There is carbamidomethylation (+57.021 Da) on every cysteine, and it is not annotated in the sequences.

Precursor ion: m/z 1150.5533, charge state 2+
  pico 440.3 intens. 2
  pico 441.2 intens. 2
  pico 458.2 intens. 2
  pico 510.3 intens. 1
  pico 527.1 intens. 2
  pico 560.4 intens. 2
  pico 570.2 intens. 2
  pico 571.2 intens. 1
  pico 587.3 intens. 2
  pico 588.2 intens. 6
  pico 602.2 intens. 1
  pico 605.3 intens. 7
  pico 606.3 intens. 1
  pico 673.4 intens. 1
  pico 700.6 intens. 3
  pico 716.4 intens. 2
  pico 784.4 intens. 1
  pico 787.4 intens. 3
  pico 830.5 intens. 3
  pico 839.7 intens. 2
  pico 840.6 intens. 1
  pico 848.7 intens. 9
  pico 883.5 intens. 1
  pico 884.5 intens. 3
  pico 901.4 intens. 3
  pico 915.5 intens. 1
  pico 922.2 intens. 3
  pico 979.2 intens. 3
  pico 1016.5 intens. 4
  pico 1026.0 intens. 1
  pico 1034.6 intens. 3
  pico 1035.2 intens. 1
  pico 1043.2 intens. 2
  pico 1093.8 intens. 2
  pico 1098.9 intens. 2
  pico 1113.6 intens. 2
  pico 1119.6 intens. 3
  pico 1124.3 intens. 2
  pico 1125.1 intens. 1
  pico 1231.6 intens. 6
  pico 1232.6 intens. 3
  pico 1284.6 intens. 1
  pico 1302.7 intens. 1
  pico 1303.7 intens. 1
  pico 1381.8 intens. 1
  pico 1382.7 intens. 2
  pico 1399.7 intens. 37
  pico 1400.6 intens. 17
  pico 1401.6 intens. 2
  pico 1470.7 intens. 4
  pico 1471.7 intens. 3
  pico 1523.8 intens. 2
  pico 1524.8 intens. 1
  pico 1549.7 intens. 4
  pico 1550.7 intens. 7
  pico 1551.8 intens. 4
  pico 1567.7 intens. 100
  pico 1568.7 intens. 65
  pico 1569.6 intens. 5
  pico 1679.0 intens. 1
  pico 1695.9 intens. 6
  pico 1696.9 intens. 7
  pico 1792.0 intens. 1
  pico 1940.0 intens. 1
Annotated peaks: y4 510.3, y6 787.4, y7 915.5, y8 1016.5, y10 1231.6, y12 1399.7, y12²⁺ 700.6, y13 1470.7, y14 1567.7, y15 1695.9, y15²⁺ 848.7, y16²⁺ 922.2, y17²⁺ 979.2, y19²⁺ 1093.8, b4 458.2, b5 605.3, b7 830.5, b8 901.4, y12-NH3 1382.7, y14-H2O 1549.7, y14-NH3 1550.7, b4-NH3 441.2, b5-H2O 587.3, b5-NH3 588.2, b8-H2O 883.5, b8-NH3 884.5, b5+i 606.3, y10+i 1232.6, y12+i 1400.6, y13+i 1471.7, y14-NH3+i 1551.8, y14+i 1568.7, y15+i 1696.9
Top candidate: NTQNFKPAPATNTQNYATYR
Assignment confidence: 99%
Modified residues: none; Chemical formula: C100H150N30O33; Calculated monoisotopic mass: 2299.0982 Da; Precursor mass error: -2.7 ppm; Explained intensity: 86%

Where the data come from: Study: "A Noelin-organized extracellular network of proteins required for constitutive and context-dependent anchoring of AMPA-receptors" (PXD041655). Organisms in this study: Mus musculus and Rattus norvegicus. The sample: method: Orbitrap Elite, nanoLC-MS/MS, CID top-10, positive; genotype: Noelin-1/2/3 triple knockout; treatment: affinity purification with anti-GluA1-4 antibody mix. Proteins were digested with trypsin. Fragmentation method: CID. The fragment scans are low resolution (about ±0.5 m/z).